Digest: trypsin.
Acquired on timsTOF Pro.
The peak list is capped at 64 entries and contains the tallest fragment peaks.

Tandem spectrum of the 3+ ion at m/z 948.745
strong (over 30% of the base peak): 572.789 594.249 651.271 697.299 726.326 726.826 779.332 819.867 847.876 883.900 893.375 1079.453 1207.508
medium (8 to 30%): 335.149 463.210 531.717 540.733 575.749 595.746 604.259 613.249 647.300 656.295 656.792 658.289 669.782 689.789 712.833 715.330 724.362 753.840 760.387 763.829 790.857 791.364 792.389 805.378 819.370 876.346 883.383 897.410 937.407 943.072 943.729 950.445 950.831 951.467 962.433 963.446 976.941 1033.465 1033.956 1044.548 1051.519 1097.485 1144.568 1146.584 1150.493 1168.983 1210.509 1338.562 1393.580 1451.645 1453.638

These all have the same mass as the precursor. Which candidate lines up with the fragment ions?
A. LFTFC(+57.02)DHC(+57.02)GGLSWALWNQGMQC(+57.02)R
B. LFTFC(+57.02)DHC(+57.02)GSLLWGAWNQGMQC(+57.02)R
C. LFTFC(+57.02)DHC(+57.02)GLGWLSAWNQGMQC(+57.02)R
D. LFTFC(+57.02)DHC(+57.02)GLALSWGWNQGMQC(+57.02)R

B fits best.

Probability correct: 99%
Assignments: 335.149 is y2, 463.210 is y3, 531.717 is y8-NH3++, 575.749 is y9++, 594.249 is y4, 595.746 is y10-NH3++, 604.259 is y10++, 613.249 is b10++, 651.271 is y5, 669.782 is b11++, 697.299 is y11++, 726.326 is b12++, 726.826 is b12++ 13C, 753.840 is y12++, 779.332 is y6, 819.370 is b13++, 847.876 is b14++, 876.346 is y7-NH3, 883.383 is b15++, 893.375 is y7, 943.072 is precursor-NH3+++, 962.433 is y16++, 1033.465 is b17++, 1079.453 is y8, 1097.485 is b18++, 1150.493 is y9, 1207.508 is y10, 1338.562 is b11, 1393.580 is y11, 1451.645 is b12